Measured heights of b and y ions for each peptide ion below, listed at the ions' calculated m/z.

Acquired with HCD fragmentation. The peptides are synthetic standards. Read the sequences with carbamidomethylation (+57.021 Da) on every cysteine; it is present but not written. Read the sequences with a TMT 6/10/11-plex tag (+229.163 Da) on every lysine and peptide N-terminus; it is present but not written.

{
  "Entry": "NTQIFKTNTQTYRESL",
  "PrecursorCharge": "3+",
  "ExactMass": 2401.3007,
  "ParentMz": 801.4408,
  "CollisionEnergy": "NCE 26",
  "peakList": [[344.2131,50,"b1+"],[595.8685,100,"b6++"],[646.3923,50,"b7++"],[686.4034,50,"b4+"],[703.4138,50,"b8++"],[817.9670,50,"b10++"],[868.4908,50,"b11++"]]
}

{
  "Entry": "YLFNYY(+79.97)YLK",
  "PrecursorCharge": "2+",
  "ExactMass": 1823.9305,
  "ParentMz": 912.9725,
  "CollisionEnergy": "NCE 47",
  "peakList": [[376.2757,35,"y1+"],[393.2336,100,"b1+"],[489.3598,12,"y2+"],[506.3176,41,"b2+"],[652.4232,8,"y3+"],[653.3860,15,"b3+"],[767.4290,21,"b4+"],[895.4528,1,"y4+"],[930.4922,5,"b5+"],[1173.5220,1,"b6+"]]
}

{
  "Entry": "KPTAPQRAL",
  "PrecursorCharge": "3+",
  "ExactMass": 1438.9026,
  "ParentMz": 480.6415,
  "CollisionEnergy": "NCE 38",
  "peakList": [[132.1019,11,"y1+"],[203.1390,9,"y2+"],[292.6794,4,"y5++"],[294.2177,91,"b1++"],[328.1979,1,"y6++"],[342.7441,3,"b2++"],[359.2401,4,"y3+"],[393.2679,23,"b3++"],[427.2481,6,"y8++"],[428.7865,100,"b4++"],[477.3128,6,"b5++"],[487.2987,3,"y4+"],[541.3422,33,"b6++"],[584.3515,34,"y5+"],[587.4281,17,"b1+"],[619.3927,2,"b7++"],[655.3886,19,"y6+"],[756.4363,11,"y7+"],[853.4890,93,"y8+"],[856.5657,3,"b4+"]]
}

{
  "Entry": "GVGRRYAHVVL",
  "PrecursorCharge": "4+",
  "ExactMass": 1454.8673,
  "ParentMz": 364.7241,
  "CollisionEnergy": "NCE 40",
  "peakList": [[132.1019,38,"y1+"],[231.1703,6,"y2+"],[252.4994,10,"b5+++"],[287.1917,12,"b1+"],[300.1950,7,"b4++"],[306.8539,9,"b6+++"],[330.5329,8,"b7+++"],[376.2192,37,"b8+++"],[378.2455,16,"b5++"],[386.2601,10,"b2+"],[409.2420,4,"b9+++"],[429.2532,4,"y7++"],[442.2648,1,"b10+++"],[443.2816,7,"b3+"],[459.7772,13,"b6++"],[495.2957,100,"b7++"],[563.8252,23,"b8++"],[599.3827,9,"b4+"],[918.5471,1,"b6+"],[989.5842,5,"b7+"]]
}

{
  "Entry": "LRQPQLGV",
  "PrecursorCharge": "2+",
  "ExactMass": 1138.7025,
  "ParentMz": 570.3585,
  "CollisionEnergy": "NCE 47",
  "peakList": [[118.0863,25,"y1+"],[175.1077,44,"y2+"],[288.1918,6,"y3+"],[343.2543,56,"b1+"],[362.7370,41,"b4++"],[426.7663,100,"b5++"],[499.3554,100,"b2+"],[513.3031,34,"y5+"],[627.4139,16,"b3+"],[724.4667,31,"b4+"],[797.4628,12,"y7+"],[852.5253,28,"b5+"]]
}

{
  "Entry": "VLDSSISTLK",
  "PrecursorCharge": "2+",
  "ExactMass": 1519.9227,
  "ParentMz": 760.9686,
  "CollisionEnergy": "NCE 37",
  "peakList": [[329.2386,84,"b1+"],[376.2757,71,"y1+"],[442.3227,33,"b2+"],[489.3598,30,"y2+"],[557.3496,100,"b3+"],[590.4075,25,"y3+"],[644.3817,20,"b4+"],[677.4395,52,"y4+"],[731.4137,43,"b5+"],[790.5236,15,"y5+"],[844.4977,23,"b6+"],[877.5556,14,"y6+"],[931.5298,18,"b7+"],[964.5876,47,"y7+"],[1032.5775,11,"b8+"],[1079.6146,22,"y8+"],[1145.6615,8,"b9+"],[1192.6986,31,"y9+"]]
}

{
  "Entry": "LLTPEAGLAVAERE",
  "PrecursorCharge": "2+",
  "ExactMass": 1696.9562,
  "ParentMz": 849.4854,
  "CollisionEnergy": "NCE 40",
  "peakList": [[148.0604,2,"y1+"],[304.1616,25,"y2+"],[343.2543,100,"b1+"],[433.2041,3,"y3+"],[456.3383,59,"b2+"],[504.2412,5,"y4+"],[557.3860,35,"b3+"],[603.3097,3,"y5+"],[674.3468,4,"y6+"],[775.9588,1,"b13++"],[783.4814,7,"b5+"],[787.4308,2,"y7+"],[844.4523,5,"y8+"],[854.5185,3,"b6+"],[911.5400,17,"b7+"],[915.4894,15,"y9+"],[1024.6240,4,"b8+"],[1044.5320,3,"y10+"],[1095.6611,5,"b9+"],[1141.5848,28,"y11+"],[1194.7295,1,"b10+"],[1242.6324,7,"y12+"],[1355.7166,8,"y13+"]]
}

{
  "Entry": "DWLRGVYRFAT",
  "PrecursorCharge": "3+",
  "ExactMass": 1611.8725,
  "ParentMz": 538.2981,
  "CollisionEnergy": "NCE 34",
  "peakList": [[120.0655,22,"y1+"],[191.1026,7,"y2+"],[345.1971,73,"b1+"],[400.7345,30,"b4++"],[478.7794,30,"b6++"],[485.2669,5,"y8++"],[531.2765,46,"b2+"],[541.8089,10,"y9++"],[560.3110,19,"b7++"],[634.8486,100,"y10++"],[644.3605,20,"b3+"],[657.3355,19,"y5+"],[813.4254,36,"y7+"]]
}

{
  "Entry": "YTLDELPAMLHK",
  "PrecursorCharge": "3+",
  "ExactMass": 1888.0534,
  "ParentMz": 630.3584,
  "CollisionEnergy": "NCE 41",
  "peakList": [[257.1710,43,"y2++"],[313.7130,8,"y3++"],[376.2757,90,"y1+"],[379.2332,4,"y4++"],[393.2336,14,"b1+"],[414.7518,2,"y5++"],[463.2782,7,"y6++"],[494.2812,21,"b2+"],[513.3347,76,"y2+"],[607.3653,15,"b3+"],[626.4187,25,"y3+"],[722.3922,83,"b4+"],[757.4592,11,"y4+"],[828.4963,10,"y5+"],[851.4348,100,"b5+"],[925.5491,14,"y6+"],[964.5189,40,"b6+"],[1061.5717,3,"b7+"],[1132.6088,7,"b8+"],[1263.6493,1,"b9+"]]
}